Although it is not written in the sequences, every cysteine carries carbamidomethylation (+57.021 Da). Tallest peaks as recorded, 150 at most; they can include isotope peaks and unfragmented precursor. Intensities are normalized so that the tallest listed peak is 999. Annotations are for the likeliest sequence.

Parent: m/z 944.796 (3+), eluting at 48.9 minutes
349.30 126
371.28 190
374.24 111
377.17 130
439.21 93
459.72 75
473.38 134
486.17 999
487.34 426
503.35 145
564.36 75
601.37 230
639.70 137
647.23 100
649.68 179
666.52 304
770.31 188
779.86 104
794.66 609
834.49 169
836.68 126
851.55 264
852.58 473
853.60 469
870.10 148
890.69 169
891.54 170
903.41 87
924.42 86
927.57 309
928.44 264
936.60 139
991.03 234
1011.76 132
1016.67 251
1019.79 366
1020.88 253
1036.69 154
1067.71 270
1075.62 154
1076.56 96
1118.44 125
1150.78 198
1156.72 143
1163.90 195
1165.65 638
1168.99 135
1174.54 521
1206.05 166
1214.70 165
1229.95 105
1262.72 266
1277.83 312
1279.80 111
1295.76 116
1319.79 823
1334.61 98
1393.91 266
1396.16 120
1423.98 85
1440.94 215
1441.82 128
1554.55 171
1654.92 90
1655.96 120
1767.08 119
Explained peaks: 349.30 [y3], 486.17 [y4], 851.55 [y7], 1019.79 [y17^2], 1165.65 [y19^2], 503.35 [b4], 666.52 [b5], 794.66 [b6], 891.54 [b7], 770.31 [b12^2], 1767.08 [b14], 927.57 [b15^2], 1174.54 [b19^2], 834.49 [y7-NH3], 1156.72 [y19-H2O^2], 371.28 [b3-H2O], 487.34 [y4+i]
Candidate sequences:
1. FKLNYKPEEEYPDLSKHNNHMAK [99%]
Modifications: none; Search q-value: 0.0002; Neutral mass: 2831.366 Da; Order not fixed by the main ion series: F1-N4, E8-P12, D13-L14, H17-N19, M21-K23

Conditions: The six runs appear to be processed protein search outputs from a series of related acquisitions on one instrument. Protease: trypsin. Expect fragment mass errors of up to 0.5 m/z.